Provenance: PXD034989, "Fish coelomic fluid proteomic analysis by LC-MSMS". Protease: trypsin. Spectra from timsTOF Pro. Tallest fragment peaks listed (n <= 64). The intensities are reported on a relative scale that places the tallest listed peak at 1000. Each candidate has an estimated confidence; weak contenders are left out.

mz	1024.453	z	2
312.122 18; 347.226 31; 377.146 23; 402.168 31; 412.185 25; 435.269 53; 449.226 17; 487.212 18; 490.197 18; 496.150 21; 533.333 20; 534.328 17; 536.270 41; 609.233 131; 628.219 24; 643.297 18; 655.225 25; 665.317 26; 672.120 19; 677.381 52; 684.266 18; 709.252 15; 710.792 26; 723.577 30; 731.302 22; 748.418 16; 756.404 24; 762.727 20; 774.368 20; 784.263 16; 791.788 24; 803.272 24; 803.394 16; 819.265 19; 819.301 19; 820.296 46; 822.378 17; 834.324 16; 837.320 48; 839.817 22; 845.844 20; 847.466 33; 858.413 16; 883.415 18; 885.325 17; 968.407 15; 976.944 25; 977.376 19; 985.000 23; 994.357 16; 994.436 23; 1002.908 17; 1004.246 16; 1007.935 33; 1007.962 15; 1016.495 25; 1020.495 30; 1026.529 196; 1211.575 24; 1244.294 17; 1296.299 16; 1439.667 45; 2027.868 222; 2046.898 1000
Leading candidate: GDC[Carbamidomethyl]YINNGENYAGSVSVTK
Probability correct: 0.90
Modified residues: carbamidomethylation on C3
Monoisotopic mass: 2046.8953 Da
Intensity explained: 16%
Bonds covered: 8 of 18
Peak identities: 347.226 = y3+ | 496.150 = b4+ | 533.333 = y5+ | 609.233 = b5+ | 677.381 = y7+ | 748.418 = y8+ | 819.301 = b7-H2O+ | 820.296 = b7-NH3+ | 837.320 = b7+ | 858.413 = y16++ | 1211.575 = y12+ | 1439.667 = y14+